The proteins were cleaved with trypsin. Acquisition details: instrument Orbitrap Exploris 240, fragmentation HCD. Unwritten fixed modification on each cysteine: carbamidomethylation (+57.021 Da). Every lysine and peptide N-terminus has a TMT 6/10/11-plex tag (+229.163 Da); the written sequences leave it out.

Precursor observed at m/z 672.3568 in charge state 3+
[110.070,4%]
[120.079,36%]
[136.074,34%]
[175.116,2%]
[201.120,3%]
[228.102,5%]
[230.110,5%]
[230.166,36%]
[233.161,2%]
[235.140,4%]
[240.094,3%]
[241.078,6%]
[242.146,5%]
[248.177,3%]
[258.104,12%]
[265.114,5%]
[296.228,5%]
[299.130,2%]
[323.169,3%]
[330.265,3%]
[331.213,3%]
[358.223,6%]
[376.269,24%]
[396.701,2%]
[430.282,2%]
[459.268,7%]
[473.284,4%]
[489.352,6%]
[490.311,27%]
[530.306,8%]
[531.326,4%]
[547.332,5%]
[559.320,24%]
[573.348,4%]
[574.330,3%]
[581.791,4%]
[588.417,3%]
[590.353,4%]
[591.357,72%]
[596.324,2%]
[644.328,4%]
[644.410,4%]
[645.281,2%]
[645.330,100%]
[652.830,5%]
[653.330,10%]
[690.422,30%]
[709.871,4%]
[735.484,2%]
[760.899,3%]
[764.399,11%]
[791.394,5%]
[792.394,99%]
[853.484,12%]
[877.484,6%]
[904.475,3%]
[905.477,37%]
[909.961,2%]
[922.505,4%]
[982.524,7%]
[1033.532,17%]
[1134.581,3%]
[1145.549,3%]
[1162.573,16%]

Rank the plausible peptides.
QTADFLQEYVTNK 0.99

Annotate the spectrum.
376.269: y1; 490.311: y2; 591.357: y3; 690.422: y4; 853.484: y5; 982.524: y6; 358.223: b1; 459.268: b2; 530.306: b3; 645.330: b4; 792.394: b5; 905.477: b6; 1033.532: b7; 1162.573: b8; 473.284: y2-NH3; 573.348: y3-H2O; 574.330: y3-NH3; 1145.549: b8-NH3; 764.399: a5; 877.484: a6; 1134.581: a8; 201.120: internal-VT; 230.110: internal-QE-CO; 240.094: internal-QE-H2O; 242.146: internal-LQ; 258.104: internal-QE; 120.079: imm(F); 136.074: imm(Y); 230.166: whole tag